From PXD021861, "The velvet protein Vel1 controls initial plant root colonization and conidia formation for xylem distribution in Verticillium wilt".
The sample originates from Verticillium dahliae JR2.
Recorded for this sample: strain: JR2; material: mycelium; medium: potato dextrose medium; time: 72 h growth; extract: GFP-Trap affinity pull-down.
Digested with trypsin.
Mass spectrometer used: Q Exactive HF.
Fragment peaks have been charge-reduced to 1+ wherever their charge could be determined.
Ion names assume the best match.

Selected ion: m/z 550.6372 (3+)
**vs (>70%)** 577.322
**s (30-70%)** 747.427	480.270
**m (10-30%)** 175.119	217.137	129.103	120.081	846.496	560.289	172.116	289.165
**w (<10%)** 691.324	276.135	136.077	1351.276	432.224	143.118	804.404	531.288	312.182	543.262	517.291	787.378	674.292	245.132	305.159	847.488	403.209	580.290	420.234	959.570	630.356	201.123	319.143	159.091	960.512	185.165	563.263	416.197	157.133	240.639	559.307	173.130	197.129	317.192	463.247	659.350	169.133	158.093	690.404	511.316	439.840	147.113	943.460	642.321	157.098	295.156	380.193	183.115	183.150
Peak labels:
120.08  immonium F
129.10  int. VG-CO
157.10  int. VG
158.09  y_1-NH3+
175.12  y_1+
217.14  a_2+
240.64  y_4++
245.13  b_2+
276.14  int. FQ
289.17  y_5++
295.16  y_2-NH3+
312.18  y_2+
319.14  int. GNF
403.21  int. PPAH
416.20  b_4+
432.22  int. LGNF
463.25  y_4-NH3+
480.27  y_4+
560.29  y_5-NH3+
563.26  b_5+
577.32  y_5+
674.29  b_6-NH3+
690.40  y_6+
691.32  b_6+
747.43  y_7+
787.38  b_7-NH3+
804.40  b_7+
846.50  y_8+
959.57  y_9+
Putative IDs:
1) MLGNFQLVGIPPAHR	near certain, 99%
Formula: C75H120N22O18S
Precursor mass error: +1.6 ppm
Share of listed intensity explained: 79%
Cleavages seen: 11 of 14
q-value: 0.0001
Precursor neutral mass: 1648.890 Da